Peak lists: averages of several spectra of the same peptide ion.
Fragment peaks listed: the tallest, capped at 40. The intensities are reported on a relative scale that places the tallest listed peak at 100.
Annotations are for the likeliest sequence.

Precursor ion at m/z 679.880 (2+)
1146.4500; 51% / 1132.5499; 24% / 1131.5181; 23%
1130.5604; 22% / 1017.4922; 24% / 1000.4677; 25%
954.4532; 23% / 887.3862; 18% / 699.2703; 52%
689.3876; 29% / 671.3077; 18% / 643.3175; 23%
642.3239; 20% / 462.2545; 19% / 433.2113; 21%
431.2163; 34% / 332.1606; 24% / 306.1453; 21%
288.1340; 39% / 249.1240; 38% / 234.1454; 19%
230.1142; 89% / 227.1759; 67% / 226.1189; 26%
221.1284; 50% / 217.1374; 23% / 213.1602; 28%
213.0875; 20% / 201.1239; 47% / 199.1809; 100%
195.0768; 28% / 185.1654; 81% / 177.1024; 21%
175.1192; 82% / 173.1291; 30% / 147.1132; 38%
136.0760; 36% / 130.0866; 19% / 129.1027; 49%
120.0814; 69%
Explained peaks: y1-H2O at 129.1027; y1-NH3 at 130.0866; y1 at 147.1132; a2 at 199.1809; b2 at 227.1759; y2 at 234.1454; y4 at 462.2545; y7 at 689.3876
Sequence: ILTN[Deamidated]NLGAVEVSK
Confidence: 55%
Other possibilities: ILTNN[Deamidated]LGAVEVSK [30%]

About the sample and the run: The analysed material came from Escherichia coli. Peptide fragmentation: HCD.